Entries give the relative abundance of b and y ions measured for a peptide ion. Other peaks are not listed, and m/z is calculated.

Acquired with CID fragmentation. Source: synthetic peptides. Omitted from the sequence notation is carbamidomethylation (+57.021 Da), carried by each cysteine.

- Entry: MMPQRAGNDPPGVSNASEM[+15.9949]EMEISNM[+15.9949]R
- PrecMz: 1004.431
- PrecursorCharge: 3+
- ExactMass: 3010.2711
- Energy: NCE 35
436.197 : 24 (y3)
501.218 : 4 (b9++)
513.223 : 8 (y8++)
523.229 : 88 (y4)
586.741 : 4 (y9++)
598.271 : 8 (b11++)
636.313 : 64 (y5)
644.301 : 20 (b5)
651.262 : 12 (y10++)
676.316 : 32 (b13++)
694.778 : 8 (y11++)
715.338 : 16 (b6)
719.832 : 4 (b14++)
730.297 : 4 (y12++)
765.356 : 68 (y6)
772.359 : 12 (b7)
776.853 : 8 (b15++)
787.318 : 12 (y13++)
812.372 : 28 (b16++)
830.834 : 32 (y14++)
855.888 : 16 (b17++)
880.368 : 20 (y15++)
886.402 : 36 (b8)
896.396 : 72 (y7)
920.409 : 32 (b18++)
957.406 : 44 (y17++)
993.927 : 36 (b19++)
1025.439 : 36 (y8)
1058.448 : 28 (b20++)
1063.445 : 40 (y19++)
1098.482 : 24 (b10)
1120.467 : 12 (y20++)
1123.969 : 44 (b21++)
1148.978 : 16 (y21++)
1172.474 : 28 (y9)
1184.496 : 12 (y22++)
1188.490 : 60 (b22++)
1245.032 : 100 (b23++)
1252.556 : 8 (b12)
1262.547 : 12 (y23++)
1288.548 : 20 (b24++)
1301.517 : 20 (y10)
1326.576 : 24 (y24++)
1345.569 : 16 (b25++)
1351.625 : 28 (b13)
1375.102 : 84 (y25++)
1388.549 : 32 (y11)
1419.087 : 12 (b26++)
1438.657 : 12 (b14)
1440.623 : 8 (y26++)
1459.586 : 8 (y12)
1573.629 : 4 (y13)
1623.737 : 8 (b16)
1660.661 : 20 (y14)
1710.769 : 4 (b17)
//

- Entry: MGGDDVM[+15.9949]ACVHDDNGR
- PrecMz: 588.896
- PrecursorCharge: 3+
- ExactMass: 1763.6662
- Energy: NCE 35
189.069 : 3 (b2)
232.140 : 1 (y2)
246.091 : 1 (b3)
346.183 : 4 (y3)
357.152 : 4 (y6++)
361.118 : 5 (b4)
406.686 : 2 (y7++)
461.210 : 4 (y4)
476.145 : 7 (b5)
486.701 : 6 (y8++)
522.220 : 38 (y9++)
575.213 : 5 (b6)
576.237 : 9 (y5)
595.737 : 4 (y10++)
645.272 : 17 (y11++)
652.739 : 2 (b12++)
702.785 : 11 (y12++)
710.252 : 3 (b13++)
713.296 : 5 (y6)
722.248 : 3 (b7)
760.299 : 10 (y13++)
788.809 : 38 (y14++)
795.784 : 2 (b15++)
812.365 : 2 (y7)
817.320 : 100 (y15++)
1043.432 : 1 (y9)
//

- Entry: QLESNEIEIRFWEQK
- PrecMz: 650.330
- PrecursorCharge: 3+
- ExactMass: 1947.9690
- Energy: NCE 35
242.150 : 2 (b2)
275.171 : 10 (y2)
371.193 : 1 (b3)
404.214 : 2 (y3)
447.235 : 5 (y6++)
503.777 : 52 (y7++)
568.298 : 40 (y8++)
590.293 : 2 (y4)
624.840 : 27 (y9++)
680.349 : 4 (b11++)
689.362 : 30 (y10++)
737.362 : 6 (y5)
746.383 : 32 (y11++)
773.388 : 1 (b12++)
789.899 : 100 (y12++)
837.910 : 6 (b13++)
854.420 : 93 (y13++)
893.463 : 33 (y6)
901.939 : 10 (b14++)
910.963 : 3 (y14++)
//

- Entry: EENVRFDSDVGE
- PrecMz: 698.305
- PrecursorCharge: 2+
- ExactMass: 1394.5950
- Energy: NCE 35
205.082 : 10 (y2)
259.092 : 4 (b2)
304.150 : 10 (y3)
373.135 : 2 (b3)
419.177 : 8 (y4)
445.704 : 1 (b7++)
472.204 : 5 (b4)
489.220 : 5 (b8++)
506.209 : 16 (y5)
512.241 : 2 (y9++)
546.733 : 25 (b9++)
569.262 : 6 (y10++)
596.267 : 100 (b10++)
621.236 : 15 (y6)
624.778 : 58 (b11++)
628.305 : 16 (b5)
633.784 : 9 (y11++)
768.305 : 16 (y7)
775.373 : 9 (b6)
890.400 : 22 (b7)
924.406 : 26 (y8)
977.432 : 10 (b8)
1023.474 : 5 (y9)
1092.459 : 34 (b9)
1137.517 : 10 (y10)
1191.528 : 62 (b10)
1248.549 : 8 (b11)
//

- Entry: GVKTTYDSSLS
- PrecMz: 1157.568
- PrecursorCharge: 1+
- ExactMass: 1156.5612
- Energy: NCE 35
487.287 : 3 (b5)
650.351 : 11 (b6)
765.378 : 29 (b7)
772.336 : 2 (y7)
852.410 : 11 (b8)
873.384 : 3 (y8)
939.442 : 17 (b9)
1001.479 : 19 (y9)
1052.526 : 100 (b10)
//

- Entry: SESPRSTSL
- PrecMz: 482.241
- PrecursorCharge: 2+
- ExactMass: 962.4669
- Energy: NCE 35
217.082 : 49 (b2)
219.134 : 7 (y2)
304.114 : 16 (b3)
373.177 : 1 (b7++)
374.203 : 28 (y7++)
401.167 : 2 (b4)
407.214 : 8 (y4)
416.693 : 14 (b8++)
438.725 : 2 (y8++)
557.268 : 2 (b5)
563.315 : 2 (y5)
644.300 : 1 (b6)
660.367 : 41 (y6)
745.348 : 10 (b7)
747.400 : 100 (y7)
832.380 : 10 (b8)
//

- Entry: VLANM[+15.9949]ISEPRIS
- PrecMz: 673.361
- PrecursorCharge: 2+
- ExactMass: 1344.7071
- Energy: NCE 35
213.160 : 8 (b2)
284.197 : 5 (b3)
344.685 : 8 (y6++)
375.235 : 3 (y3)
398.240 : 5 (b4)
401.227 : 2 (y7++)
472.288 : 100 (y4)
474.745 : 8 (y8++)
531.766 : 10 (y9++)
545.275 : 10 (b5)
564.298 : 17 (b10++)
567.285 : 18 (y10++)
601.330 : 23 (y5)
620.840 : 40 (b11++)
623.827 : 22 (y11++)
658.359 : 68 (b6)
688.362 : 37 (y6)
801.446 : 20 (y7)
874.434 : 35 (b8)
948.482 : 12 (y8)
971.487 : 7 (b9)
1062.525 : 8 (y9)
1133.562 : 13 (y10)
//

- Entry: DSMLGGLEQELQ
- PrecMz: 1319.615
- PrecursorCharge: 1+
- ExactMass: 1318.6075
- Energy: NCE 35
517.262 : 1 (y4)
561.234 : 1 (b6)
646.304 : 2 (y5)
674.318 : 5 (b7)
803.360 : 14 (b8)
816.410 : 4 (y7)
873.431 : 8 (y8)
931.419 : 15 (b9)
986.515 : 8 (y9)
1060.462 : 53 (b10)
1117.556 : 6 (y10)
1173.546 : 100 (b11)
1204.588 : 2 (y11)
//